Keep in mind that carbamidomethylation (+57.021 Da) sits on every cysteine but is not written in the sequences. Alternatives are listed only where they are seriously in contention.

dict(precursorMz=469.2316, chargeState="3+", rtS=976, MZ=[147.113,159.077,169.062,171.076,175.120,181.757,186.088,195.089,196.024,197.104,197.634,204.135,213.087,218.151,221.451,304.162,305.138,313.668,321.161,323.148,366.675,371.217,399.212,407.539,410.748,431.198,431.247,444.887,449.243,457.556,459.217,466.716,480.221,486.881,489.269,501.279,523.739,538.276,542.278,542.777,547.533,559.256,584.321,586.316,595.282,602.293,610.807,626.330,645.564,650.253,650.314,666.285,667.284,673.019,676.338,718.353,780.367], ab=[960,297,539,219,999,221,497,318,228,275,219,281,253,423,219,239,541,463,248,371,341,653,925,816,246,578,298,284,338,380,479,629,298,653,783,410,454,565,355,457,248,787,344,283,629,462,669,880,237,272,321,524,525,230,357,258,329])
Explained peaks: y1+ at 147.11, internal SA at 159.08, b2-NH3+ at 169.06, b2+ at 186.09, internal HG at 195.09, y2+ at 218.15, b3-H2O+ at 305.14, y6++ at 313.67, b3+ at 323.15, y12+++ at 407.54, y9++ at 449.24, b9++ at 459.22, y5+ at 489.27, b10++ at 523.74, y11++ at 542.28, y11++ 13C at 542.78, b11++ at 559.26, y12-NH3++ at 602.29, y12++ at 610.81, y6+ at 626.33, b7-NH3+ at 650.25, b7+ at 667.28, b8+ at 780.37
Match: GQHGESALHEAAAK, confident
Elemental formula: C58H92N20O21 | Monoisotopic mass: 1404.6746 Da | Mass error: -1.2 ppm | Intensity explained: 48% | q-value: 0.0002 | From protein: Uncharacterized protein (CHLRE_17g735350v5, A0A2K3CRC2) | Location: 180-193 | Observed mass: 1404.673 Da | Order taken from the database: G1-Q2, G4-E5, S6-A7

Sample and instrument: Sample origin: Chlamydomonas reinhardtii. The protease used was trypsin. Spectrometer: Orbitrap Exploris 480.